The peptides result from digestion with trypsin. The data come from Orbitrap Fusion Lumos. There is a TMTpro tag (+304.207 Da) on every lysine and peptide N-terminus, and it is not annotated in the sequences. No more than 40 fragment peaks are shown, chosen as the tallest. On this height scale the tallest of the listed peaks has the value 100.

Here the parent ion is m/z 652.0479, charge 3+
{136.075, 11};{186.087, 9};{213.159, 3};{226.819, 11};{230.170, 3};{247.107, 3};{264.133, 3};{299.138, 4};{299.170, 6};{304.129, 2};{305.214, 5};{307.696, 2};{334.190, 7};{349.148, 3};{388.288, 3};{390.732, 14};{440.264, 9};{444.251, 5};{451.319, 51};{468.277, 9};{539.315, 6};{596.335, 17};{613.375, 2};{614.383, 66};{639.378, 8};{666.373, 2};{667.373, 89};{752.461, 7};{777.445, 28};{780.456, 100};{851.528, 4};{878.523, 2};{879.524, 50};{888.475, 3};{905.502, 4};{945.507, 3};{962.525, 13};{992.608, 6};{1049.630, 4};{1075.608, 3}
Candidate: YAGALVLGQYYK, probability 99%
Modifications: only the fixed ones; Monoisotopic mass: 1953.1221 Da; Error: -0.1 ppm; Backbone bonds with an ion: 11 of 11; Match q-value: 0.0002; Observed mass: 1953.122 Da; Order taken from the database: none
Fragment ions:
{136.075, 11} imm Y;{186.087, 9} internal GQ;{213.159, 3} internal LV;{226.819, 11} ?;{230.170, 3} ?;{247.107, 3} ?;{264.133, 3} ?;{299.138, 4} ?;{299.170, 6} internal LGQ;{304.129, 2} ?;{305.214, 5} intact tag;{307.696, 2} y2²⁺;{334.190, 7} ?;{349.148, 3} internal GQY;{388.288, 3} ?;{390.732, 14} ?;{440.264, 9} ?;{444.251, 5} ?;{451.319, 51} y1;{468.277, 9} b1;{539.315, 6} b2;{596.335, 17} b3;{613.375, 2} ?;{614.383, 66} y2;{639.378, 8} a4;{666.373, 2} ?;{667.373, 89} b4;{752.461, 7} a5;{777.445, 28} y3;{780.456, 100} b5;{851.528, 4} a6;{878.523, 2} ?;{879.524, 50} b6;{888.475, 3} y4-NH3;{905.502, 4} y4;{945.507, 3} y5-NH3;{962.525, 13} y5;{992.608, 6} b7;{1049.630, 4} b8;{1075.608, 3} y6